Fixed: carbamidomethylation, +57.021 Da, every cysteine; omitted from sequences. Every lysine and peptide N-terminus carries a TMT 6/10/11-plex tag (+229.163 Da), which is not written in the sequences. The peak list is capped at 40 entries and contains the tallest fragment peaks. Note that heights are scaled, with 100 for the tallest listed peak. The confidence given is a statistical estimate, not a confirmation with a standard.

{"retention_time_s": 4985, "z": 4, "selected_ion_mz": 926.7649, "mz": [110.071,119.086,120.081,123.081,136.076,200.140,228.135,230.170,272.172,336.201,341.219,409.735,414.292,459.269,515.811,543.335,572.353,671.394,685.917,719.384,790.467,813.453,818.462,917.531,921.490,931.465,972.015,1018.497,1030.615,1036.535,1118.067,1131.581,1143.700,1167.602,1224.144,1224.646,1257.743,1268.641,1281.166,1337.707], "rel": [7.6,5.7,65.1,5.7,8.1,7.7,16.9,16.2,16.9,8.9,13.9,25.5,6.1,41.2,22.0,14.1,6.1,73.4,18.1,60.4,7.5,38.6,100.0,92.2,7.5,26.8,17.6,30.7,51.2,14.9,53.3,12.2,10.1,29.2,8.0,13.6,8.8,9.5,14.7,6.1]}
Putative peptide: LAEQFVLLNLVYETTDKHLSPDGQYVPR
Match confidence: very high, 99%
Calculated monoisotopic mass: 3703.0027 Da | Neutral mass: 3703.030 Da | Order not fixed by the main ion series: L1-A2, T15-D16, P21-D22, G23-V26, P27-R28
Peaks accounted for: 272.172 y2 | 719.384 y6 | 931.465 y8 | 1018.497 y9 | 1131.581 y10 | 1268.641 y11 | 813.453 y12²⁺ | 921.490 y14²⁺ | 972.015 y15²⁺ | 1036.535 y16²⁺ | 1118.067 y17²⁺ | 1167.602 y18²⁺ | 1224.144 y19²⁺ | 1281.166 y20²⁺ | 1337.707 y21²⁺ | 414.292 b2 | 543.335 b3 | 671.394 b4 | 818.462 b5 | 917.531 b6 | 1030.615 b7 | 1143.700 b8 | 1257.743 b9 | 790.467 a5 | 200.140 int(LN-CO) | 228.135 int(LN) | 341.219 int(LLN) | 110.071 imm(H) | 120.081 imm(F) | 136.076 imm(Y) | 230.170 cleaved tag | 1224.646 y19²⁺ iso1

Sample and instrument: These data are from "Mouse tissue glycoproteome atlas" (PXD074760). Sample origin: Mus musculus. The sample: strain: C57BL/6N; material: small intestine; extract: glycopeptide enriched (ZIC-HILIC); sex: 5 male and 5 female mice plus pooled reference in one TMT set. The protease used was trypsin. Acquired on Orbitrap Exploris 240 with HCD.